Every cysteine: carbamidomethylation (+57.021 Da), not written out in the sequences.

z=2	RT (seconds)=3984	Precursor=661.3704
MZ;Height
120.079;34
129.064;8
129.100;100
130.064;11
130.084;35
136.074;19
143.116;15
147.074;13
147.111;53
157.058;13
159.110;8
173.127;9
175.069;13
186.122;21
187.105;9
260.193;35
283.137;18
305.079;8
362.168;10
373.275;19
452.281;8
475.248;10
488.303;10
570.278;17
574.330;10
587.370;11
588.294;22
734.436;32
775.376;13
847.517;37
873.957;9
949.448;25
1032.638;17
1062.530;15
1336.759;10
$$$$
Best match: SSDGKLFVDILK
ID confidence: confident
Modified residues: none | Formula: C60H100N14O19 | Explained intensity: 79% | Cleavages seen: 9 of 11 | Precursor neutral mass: 1320.726 Da | Stretches of unproven order: G4-K5
Marked peaks: F immonium 120.079, y1-H2O+ 129.100, y1-NH3+ 130.084, a2+ 147.074, y1+ 147.111, b2-H2O+ 157.058, b2+ 175.069, internal GK 186.122, y2+ 260.193, internal FVD 362.168, y3+ 373.275, internal LFVD 475.248, y4+ 488.303, b6-H2O+ 570.278, y10++ 574.330, y5+ 587.370, b6+ 588.294, y6+ 734.436, y7+ 847.517, b9+ 949.448, y9+ 1032.638, b10+ 1062.530

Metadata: The sample material stems from Arabidopsis thaliana. The protein sample was treated with trypsin for digestion. Instrument: Orbitrap Exploris 480 (fragmentation by HCD).